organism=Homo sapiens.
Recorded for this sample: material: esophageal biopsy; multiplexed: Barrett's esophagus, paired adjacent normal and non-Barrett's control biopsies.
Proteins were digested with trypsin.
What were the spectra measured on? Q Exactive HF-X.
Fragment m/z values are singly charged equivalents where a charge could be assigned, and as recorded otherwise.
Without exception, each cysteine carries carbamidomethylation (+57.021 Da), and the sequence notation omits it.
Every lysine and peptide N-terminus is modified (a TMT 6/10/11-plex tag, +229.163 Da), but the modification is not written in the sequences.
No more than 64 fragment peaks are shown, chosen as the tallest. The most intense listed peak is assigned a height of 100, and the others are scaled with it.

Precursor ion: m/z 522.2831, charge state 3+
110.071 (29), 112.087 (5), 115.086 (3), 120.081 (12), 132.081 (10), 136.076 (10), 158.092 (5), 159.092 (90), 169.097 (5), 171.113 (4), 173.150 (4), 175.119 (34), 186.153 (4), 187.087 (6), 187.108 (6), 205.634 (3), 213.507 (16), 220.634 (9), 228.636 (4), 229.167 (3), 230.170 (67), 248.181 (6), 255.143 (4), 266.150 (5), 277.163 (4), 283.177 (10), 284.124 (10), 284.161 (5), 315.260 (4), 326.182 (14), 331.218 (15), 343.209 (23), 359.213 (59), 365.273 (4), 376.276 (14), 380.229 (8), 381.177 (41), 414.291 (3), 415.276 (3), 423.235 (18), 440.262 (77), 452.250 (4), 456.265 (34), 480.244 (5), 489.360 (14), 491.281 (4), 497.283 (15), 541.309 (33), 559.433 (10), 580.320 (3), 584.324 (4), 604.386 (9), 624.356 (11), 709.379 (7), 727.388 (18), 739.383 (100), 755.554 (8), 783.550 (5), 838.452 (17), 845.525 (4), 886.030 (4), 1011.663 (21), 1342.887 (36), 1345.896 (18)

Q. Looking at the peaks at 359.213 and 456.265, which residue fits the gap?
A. Observed difference: 97.052. Matching residue: proline (P). Residue mass: 97.053.

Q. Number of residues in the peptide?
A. Residue count: 12.

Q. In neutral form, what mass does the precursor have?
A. The value is 1563.827 Da, the product of (m/z − 1.00728) and 3.

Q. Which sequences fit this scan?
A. {"EPPADVWTPPAR": "99%"}

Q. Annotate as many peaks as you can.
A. 739.383 = b5, 159.092 = W immonium, 440.262 = y4, 230.170 = intact tag, 359.213 = b1, 381.177 = int PPAD, 175.119 = y1, 456.265 = b2, 541.309 = y5, 343.209 = y3, 423.235 = y4-17, 727.388 = y6, 838.452 = b6, 331.218 = a1, 326.182 = y3-17, 624.356 = b4, 284.124 = int PAD, 220.634 = y4(2+), 709.379 = y6-18, 266.150 = int PPA, 169.097 = int PA, 112.087 = R-17 immonium, 480.244 = int PPADV, 158.092 = y1-17

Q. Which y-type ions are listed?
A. y1, y3, y4, y5 and y6.

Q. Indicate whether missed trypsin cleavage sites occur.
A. Missed cleavages: none.

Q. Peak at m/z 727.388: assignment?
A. That's y6 at m/z 727.388, in other words the last 6 residues (WTPPAR), charge 1+.

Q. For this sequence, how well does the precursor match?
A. Since the calculated m/z is 522.2822, the error works out to +1.7 ppm.